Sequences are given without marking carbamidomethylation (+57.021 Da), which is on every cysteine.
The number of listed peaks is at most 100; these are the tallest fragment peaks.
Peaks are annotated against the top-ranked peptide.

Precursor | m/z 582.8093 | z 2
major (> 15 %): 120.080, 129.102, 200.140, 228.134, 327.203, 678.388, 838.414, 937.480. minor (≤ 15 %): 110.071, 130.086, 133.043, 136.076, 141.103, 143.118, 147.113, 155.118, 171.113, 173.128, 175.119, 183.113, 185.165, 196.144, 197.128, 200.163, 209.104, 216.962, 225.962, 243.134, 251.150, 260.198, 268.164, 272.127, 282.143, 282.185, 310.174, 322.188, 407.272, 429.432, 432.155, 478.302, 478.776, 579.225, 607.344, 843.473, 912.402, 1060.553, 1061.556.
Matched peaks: F immonium = 120.080, y1-18 = 129.102, y1-17 = 130.086, C(cam) immonium = 133.043, y1 = 147.113, a2 = 200.140, b2 = 228.134, y2 = 260.198, internal AEA = 272.127, b3-17 = 310.174, b3 = 327.203, y3 = 407.272, internal CAEA = 432.155, y4 = 478.302, y5 = 607.344, y6 = 678.388, y7 = 838.414, y8 = 937.480
Matches:
* NLVCAEAFLK - 99%
Mods: only the fixed ones; Precursor error: +2.7 ppm; Backbone bonds with an ion: 8 of 9; Observed mass: 1163.604 Da

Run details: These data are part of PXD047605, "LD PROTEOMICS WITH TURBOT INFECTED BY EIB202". Derived from Scophthalmus maximus. Sample conditions: material: liver lipid droplets; time: 48 hours post-injection; treatment: PBS injection (control). Enzymatic digestion was performed using trypsin. Acquired on Q Exactive HF with HCD.